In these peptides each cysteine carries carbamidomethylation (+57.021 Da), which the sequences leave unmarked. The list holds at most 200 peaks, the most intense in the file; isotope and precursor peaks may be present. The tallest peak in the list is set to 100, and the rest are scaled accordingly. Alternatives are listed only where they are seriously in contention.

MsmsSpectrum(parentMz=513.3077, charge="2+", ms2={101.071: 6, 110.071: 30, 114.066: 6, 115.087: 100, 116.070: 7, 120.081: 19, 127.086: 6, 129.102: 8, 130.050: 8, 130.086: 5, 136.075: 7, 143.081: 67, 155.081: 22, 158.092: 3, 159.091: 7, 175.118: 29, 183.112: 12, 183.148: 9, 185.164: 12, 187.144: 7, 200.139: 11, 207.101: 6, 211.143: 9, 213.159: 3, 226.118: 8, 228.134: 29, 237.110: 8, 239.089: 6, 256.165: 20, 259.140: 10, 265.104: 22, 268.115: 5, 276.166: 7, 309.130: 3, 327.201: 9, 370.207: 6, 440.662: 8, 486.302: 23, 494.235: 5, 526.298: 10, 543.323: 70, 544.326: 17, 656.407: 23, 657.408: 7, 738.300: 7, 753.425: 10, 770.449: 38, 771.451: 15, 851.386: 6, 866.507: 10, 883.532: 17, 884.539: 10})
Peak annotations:
mz,ion
175.118,y1 +R
276.166,y2 +T
486.302,y4 +PI
543.323,y5 +G
656.407,y6 +L
770.449,y7 +N
883.532,y8 +L
143.081,b1 +[+43.0058]-V
256.165,b2 +L
370.207,b3 +N
158.092,y1-NH3
259.140,y2-NH3
526.298,y5-NH3
753.425,y7-NH3
866.507,y8-NH3
115.087,a1
127.086,int GP-CO
155.081,int GP
183.148,int PI-CO
200.139,int LN-CO
211.143,int PI
228.134,int LN
544.326,y5 isotope
657.408,y6 isotope
771.451,y7 isotope
884.539,y8 isotope
Leading candidate: [+43.0058]-VLNLGPITR
Estimated confidence: high
Theoretical neutral mass: 1024.6029 Da | Precursor mass error: -2.0 ppm | Bond coverage: 7 of 8 | Protein match: Uromodulin (Umod, P27590) | Taxon: Rattus norvegicus | Measured neutral mass: 1024.601 Da | Residues the ladder does not order: P6-I7

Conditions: Sample: Rattus norvegicus. Recorded for this sample: method: nanoLC-MS/MS, data-dependent acquisition, label-free. The peptides result from digestion with trypsin.